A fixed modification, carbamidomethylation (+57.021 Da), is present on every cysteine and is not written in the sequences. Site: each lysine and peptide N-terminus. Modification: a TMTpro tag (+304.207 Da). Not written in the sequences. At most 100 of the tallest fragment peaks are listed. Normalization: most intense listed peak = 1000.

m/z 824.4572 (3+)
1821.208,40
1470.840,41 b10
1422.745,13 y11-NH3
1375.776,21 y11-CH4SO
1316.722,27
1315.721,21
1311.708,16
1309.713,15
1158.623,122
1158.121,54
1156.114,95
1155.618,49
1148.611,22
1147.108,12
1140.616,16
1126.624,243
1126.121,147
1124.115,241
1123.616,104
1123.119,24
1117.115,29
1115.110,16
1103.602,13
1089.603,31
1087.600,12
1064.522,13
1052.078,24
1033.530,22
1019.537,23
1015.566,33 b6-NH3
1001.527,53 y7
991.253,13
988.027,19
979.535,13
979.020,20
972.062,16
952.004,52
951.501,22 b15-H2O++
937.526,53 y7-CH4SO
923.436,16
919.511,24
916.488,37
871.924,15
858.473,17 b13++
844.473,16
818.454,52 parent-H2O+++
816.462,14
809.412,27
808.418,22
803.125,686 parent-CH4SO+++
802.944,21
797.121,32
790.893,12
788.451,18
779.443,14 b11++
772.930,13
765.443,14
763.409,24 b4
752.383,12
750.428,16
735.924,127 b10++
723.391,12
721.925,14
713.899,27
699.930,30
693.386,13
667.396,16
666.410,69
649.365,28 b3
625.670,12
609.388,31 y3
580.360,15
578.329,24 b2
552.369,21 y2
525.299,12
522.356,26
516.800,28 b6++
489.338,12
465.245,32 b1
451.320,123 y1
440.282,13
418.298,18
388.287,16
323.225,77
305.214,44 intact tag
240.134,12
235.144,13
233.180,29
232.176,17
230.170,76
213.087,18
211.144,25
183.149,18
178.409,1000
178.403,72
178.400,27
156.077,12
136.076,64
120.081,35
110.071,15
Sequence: CLANLRPLLDSGTM[+15.9949]GTK
P(correct): 0.90
Modified residues: oxidation on M14; Calculated mass: 2470.3533 Da; Backbone bonds with an ion: 11 of 16; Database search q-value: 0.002; Organism: Homo sapiens; Neutral mass: 2470.350 Da

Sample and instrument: Species sampled: Homo sapiens. Sample details: strain: HCT116; material: cell lysate; extract: soluble fraction after 48-58 °C heat gradient; multiplexed treatments: water control, O-acetyl-ADP-ribose, ADP-ribose, nicotinamide, NAD, AMP (1 mM each). The enzyme used for digestion was trypsin. Measured on Orbitrap Fusion Lumos (HCD).